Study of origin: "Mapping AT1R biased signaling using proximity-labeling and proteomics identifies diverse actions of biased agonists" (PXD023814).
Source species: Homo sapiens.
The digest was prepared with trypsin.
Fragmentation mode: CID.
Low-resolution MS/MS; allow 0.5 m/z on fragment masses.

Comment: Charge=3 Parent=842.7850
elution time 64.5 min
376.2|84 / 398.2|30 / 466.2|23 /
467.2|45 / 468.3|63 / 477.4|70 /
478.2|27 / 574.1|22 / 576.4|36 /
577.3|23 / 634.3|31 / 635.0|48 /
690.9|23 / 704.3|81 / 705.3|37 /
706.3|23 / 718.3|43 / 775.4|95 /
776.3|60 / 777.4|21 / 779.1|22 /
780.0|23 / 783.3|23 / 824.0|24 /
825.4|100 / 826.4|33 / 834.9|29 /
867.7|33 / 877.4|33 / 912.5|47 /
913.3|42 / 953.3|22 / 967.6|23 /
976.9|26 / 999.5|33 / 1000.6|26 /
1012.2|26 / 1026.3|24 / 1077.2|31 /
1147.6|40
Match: (tmt)-SDMNTVLNYIFSHAQVTK(tmt), high
Modified residues: a TMT 6/10/11-plex tag on the N-terminus and a TMT 6/10/11-plex tag on K18
Elemental formula: C107[13C]8H182N26[15N]2O33S
Calculated mass: 2525.3354 Da
Explained intensity: 52%
Bonds covered: 10 of 17
Protein match: Acetyl-CoA carboxylase 1 (ACACA, Q13085)
Residues: 1019-1036
Peak annotations:
y1: 376.2
y2: 477.4
y2 iso1: 478.2
y8(2+): 574.1
y3: 576.4
b9(2+): 634.3
b10(2+): 690.9
y4: 704.3
y4 iso1: 705.3
y5: 775.4
y5 iso1: 776.3
y12(2+): 825.4
b6: 877.4
y6: 912.5
y7: 999.5
y7 iso1: 1000.6